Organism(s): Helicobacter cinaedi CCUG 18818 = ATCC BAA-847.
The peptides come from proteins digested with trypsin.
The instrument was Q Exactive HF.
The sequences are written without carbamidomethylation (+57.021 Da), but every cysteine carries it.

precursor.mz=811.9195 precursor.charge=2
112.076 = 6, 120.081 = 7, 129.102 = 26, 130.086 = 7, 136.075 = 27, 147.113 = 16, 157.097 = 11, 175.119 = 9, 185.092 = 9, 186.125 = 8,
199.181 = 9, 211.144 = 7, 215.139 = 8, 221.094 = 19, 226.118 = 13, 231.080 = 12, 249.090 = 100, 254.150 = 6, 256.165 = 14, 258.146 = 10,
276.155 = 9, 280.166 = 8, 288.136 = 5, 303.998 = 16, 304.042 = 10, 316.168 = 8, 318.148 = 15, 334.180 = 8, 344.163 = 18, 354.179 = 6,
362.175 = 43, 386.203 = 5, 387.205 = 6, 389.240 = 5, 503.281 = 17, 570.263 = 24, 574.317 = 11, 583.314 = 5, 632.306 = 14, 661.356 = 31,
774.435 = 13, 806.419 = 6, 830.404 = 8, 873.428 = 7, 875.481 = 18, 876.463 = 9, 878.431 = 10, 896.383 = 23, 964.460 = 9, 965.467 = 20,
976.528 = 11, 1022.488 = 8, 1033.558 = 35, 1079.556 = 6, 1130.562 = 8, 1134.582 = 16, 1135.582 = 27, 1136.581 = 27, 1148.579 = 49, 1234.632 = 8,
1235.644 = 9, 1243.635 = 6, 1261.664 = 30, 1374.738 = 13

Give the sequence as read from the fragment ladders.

Precursor record: m/z 811.9195 | charge 2+ | neutral mass 1621.824 Da.

For the y series, read from the C-terminus and start from water plus a proton (19.018):
y1 147.113: +128.095 = K
y2 276.155: +129.042 = E
y3 389.240: +113.085 = L/I
y4 503.281: +114.041 = N
y5 574.317: +71.036 = A
y6 661.356: +87.039 = S
y7 774.435: +113.079 = L/I
y8 875.481: +101.046 = T
y9 976.528: +101.047 = T
y10 1033.558: +57.030 = G
y11 1148.579: +115.021 = D
y12 1261.664: +113.085 = L/I
y13 1374.738: +113.074 = L/I
Gap from the last y ion to MH+: 248.09 = tentatively M(+15.99) + T, order unknown

Reading from the N-terminal end, the b series starts at a proton (1.007):
b2 249.090: +248.083 = tentatively M(+15.99) + T, order unknown
b3 362.175: +113.085 = L/I

That gives <gap 248.083>LLDGTTLSANLEK; these steps do not settle the rest. I and L are not distinguished.

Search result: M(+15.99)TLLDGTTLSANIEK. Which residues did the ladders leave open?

248.083 = M(+15.99)T (calculated 248.083)
The peptide's calculated mass is 1621.823 Da.

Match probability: 0.99
Fragment assignments:
y_1-H2O+ 129.102
y_1-NH3+ 130.086
y_1+ 147.113
b_2-CH4SO+ 185.092
int. TL 215.139
a_2+ 221.094
b_2-H2O+ 231.080
b_2+ 249.090
y_2-H2O+ 258.146
y_2+ 276.155
a_3+ 334.180
b_3-H2O+ 344.163
b_3+ 362.175
int. LSAN 386.203
y_3+ 389.240
y_4+ 503.281
y_5+ 574.317
y_6+ 661.356
y_7+ 774.435
y_8+ 875.481
y_9+ 976.528
y_10+ 1033.558
y_11-H2O+ 1130.562
y_11+ 1148.579
y_12+ 1261.664
y_13+ 1374.738